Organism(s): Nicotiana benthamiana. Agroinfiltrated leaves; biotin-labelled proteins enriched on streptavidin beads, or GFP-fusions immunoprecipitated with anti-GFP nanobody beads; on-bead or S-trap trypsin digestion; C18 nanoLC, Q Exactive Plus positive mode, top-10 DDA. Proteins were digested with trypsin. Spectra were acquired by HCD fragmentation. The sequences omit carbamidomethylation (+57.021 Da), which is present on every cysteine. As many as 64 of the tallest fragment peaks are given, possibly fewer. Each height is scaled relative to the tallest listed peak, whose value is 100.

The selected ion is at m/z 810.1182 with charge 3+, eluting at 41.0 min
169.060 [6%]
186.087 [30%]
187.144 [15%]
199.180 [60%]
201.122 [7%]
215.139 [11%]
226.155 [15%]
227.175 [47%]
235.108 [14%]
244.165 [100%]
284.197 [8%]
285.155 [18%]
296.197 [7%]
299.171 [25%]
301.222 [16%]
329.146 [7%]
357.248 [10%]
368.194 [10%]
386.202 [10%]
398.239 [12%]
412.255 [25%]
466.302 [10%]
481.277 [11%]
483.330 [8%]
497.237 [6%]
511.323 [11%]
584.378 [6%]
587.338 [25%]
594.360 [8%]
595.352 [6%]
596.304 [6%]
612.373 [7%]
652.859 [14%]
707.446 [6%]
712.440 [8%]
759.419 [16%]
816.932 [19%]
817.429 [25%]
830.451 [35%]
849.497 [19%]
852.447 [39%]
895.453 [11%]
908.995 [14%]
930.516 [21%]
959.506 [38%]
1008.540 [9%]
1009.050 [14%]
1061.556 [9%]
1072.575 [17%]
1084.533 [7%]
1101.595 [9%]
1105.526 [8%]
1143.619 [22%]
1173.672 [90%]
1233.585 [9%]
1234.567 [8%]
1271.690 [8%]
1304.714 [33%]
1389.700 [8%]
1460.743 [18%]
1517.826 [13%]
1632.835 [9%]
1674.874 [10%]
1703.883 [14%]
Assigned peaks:
244.17	y2
357.25	y3
584.38	y5
712.44	y6
849.50	y7
1173.67	y10
587.34	y10++
1304.71	y11
652.86	y11++
1517.83	y14
759.42	y14++
1632.84	y15
816.93	y15++
1703.88	y16
852.45	y16++
909.00	y17++
959.51	y18++
1009.05	y19++
1101.60	y21++
227.18	b2
284.20	b3
412.26	b4
511.32	b5
612.37	b6
226.16	y2-H2O
594.36	b6-H2O
595.35	b6-NH3
707.45	b7-H2O
1008.54	b11-NH3
199.18	a2
483.33	a5
186.09	int. GQ
187.14	int. TI-CO
201.12	int. VT
215.14	int. TI
285.16	int. GQV
299.17	int. LGQ
329.15	int. N(deam)GGV
386.20	int. GQVT
398.24	int. LGQV
817.43	y15++ iso1
Possible identities:
  LLGQVTIAN(deam)GGVMPNIHQNLLPK [0.50]
  ILGQVTIAN(deam)GGVMPNIHQNLLPK [0.50]
Observed mass: 2427.333 Da